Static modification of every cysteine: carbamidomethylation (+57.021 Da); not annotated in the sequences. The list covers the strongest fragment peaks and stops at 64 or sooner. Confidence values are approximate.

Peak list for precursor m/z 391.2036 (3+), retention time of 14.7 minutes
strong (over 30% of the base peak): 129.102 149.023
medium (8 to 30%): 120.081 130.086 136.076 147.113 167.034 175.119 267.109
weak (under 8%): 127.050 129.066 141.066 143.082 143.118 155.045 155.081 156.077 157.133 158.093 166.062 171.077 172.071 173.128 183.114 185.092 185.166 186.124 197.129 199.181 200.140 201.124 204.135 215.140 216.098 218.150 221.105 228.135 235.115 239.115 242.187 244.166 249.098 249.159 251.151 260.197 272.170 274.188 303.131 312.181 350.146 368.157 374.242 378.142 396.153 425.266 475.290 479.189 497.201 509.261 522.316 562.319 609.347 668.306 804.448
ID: TEHELSTNLK
Match probability: 99%
Close rivals: nothing close
Monoisotopic mass: 1170.5881 Da
Precursor mass error: +0.8 ppm
Explained intensity: 27%
Residues the ladder does not order: T1-H3
Peak labels:
m/z 129.102: y1-H2O
m/z 130.086: y1-NH3
m/z 147.113: y1
m/z 242.187: y2-H2O
m/z 260.197: y2
m/z 350.146: b3-H2O
m/z 368.157: b3
m/z 374.242: y3
m/z 475.290: y4
m/z 479.189: b4-H2O
m/z 497.201: b4
m/z 562.319: y5
m/z 804.448: y7

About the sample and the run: Peptides were produced with trypsin as the protease. Fragmentation was carried out by HCD, with Q Exactive HF as the instrument.